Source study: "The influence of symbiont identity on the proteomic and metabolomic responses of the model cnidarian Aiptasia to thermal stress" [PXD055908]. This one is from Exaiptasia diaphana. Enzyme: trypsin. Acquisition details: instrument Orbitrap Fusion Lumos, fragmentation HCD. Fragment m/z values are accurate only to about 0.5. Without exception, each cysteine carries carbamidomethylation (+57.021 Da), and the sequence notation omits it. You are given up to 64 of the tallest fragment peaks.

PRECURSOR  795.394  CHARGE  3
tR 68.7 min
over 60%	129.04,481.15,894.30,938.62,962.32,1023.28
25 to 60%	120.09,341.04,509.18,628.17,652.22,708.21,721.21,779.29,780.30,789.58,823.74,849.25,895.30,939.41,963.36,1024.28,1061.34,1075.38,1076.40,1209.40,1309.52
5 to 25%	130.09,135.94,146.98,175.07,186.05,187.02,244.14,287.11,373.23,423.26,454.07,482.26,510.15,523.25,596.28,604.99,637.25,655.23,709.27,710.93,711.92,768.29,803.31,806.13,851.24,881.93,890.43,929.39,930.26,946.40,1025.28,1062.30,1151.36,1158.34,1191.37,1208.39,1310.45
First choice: (pyro)-QLFHPDQLLTGKEDAANNYAR (confidence 65%) / (pyro)-QLFHPDQLITGKEDAANNYAR (confidence 35%)
These differ only by I and L, which have the same mass.
Measured neutral mass: 2383.160 Da
Interpreted peaks (top candidate):
120.09  immonium F
135.94  immonium Y
175.07  y1
509.18  b4
510.15  b4 M+1
523.25  y4
604.99  y11++
637.25  y5
655.23  y12++
708.21  y6
711.92  y13++
721.21  b6
768.29  y14++
779.29  y7
780.30  y7 M+1
789.58  precursor-H2O+++
803.31  b14++
849.25  b7
894.30  y8
895.30  y8 M+1
929.39  y17-H2O++
938.62  y17++
962.32  b8
963.36  b8 M+1
1023.28  y9
1024.28  y9 M+1
1075.38  b9
1076.40  b9 M+1
1151.36  y10
1208.39  y11
1309.52  y12
1310.45  y12 M+1